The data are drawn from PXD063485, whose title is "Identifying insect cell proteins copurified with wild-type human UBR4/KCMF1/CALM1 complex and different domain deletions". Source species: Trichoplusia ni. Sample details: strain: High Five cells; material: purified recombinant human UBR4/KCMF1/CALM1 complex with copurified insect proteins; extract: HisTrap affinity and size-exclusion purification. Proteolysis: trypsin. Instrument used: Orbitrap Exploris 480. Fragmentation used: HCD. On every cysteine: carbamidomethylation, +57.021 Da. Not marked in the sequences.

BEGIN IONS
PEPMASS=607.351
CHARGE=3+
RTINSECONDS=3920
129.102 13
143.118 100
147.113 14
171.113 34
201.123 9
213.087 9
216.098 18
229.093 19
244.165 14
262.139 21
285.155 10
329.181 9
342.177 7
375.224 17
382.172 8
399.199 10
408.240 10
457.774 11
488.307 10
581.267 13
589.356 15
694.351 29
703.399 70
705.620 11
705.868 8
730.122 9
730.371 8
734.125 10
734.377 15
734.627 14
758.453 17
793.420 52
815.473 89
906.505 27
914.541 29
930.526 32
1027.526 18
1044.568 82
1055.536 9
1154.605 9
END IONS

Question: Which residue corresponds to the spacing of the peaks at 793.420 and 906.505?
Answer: For a gap of 113.085, the match is leucine or isoleucine (L/I), with residue mass 113.084.

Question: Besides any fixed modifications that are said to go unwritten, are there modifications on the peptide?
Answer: Nope.

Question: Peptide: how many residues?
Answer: 17 residues.

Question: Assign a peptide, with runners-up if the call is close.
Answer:
1) SQIHDIVLVGGSTRIPK 0.99

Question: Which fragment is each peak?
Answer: 815.473 is y8 | 793.420 is b7 | 694.351 is b6 | 914.541 is y9 | 906.505 is b8 | 216.098 is b2 | 758.453 is y7 | 244.165 is y2 | 147.113 is y1 | 581.267 is b5 | 129.102 is y1-H2O | 457.774 is y9++ | 408.240 is y8++ | 329.181 is b3

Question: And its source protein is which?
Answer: Heat shock 70 kDa protein cognate 4 (LOC113506423, A0A7E5WY23), residues 331 to 347 (other genes whose proteins hold it: 2).

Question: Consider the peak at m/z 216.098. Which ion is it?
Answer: Ion: b2. m/z: 216.098. Corresponds to the first 2 residues (SQ), charge 1+.